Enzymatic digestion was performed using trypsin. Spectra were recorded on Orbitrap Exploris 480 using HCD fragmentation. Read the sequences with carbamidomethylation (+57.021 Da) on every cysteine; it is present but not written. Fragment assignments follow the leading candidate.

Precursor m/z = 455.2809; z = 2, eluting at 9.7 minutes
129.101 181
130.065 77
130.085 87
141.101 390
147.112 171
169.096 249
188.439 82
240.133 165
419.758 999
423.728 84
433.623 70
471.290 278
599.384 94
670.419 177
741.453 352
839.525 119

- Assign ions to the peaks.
  147.112 [y1] | 471.290 [y4] | 599.384 [y5] | 670.419 [y6] | 741.453 [y7] | 419.758 [y8^2] | 169.096 [b2] | 240.133 [b3] | 129.101 [y1-18] | 130.085 [y1-17] | 141.101 [a2]

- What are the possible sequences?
  APAAKPQVK - confident

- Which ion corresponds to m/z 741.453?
  m/z 741.453 is assigned as y7, that is, the last 7 residues (AAKPQVK), charge 1+.

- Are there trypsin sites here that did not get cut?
  Zero missed sites.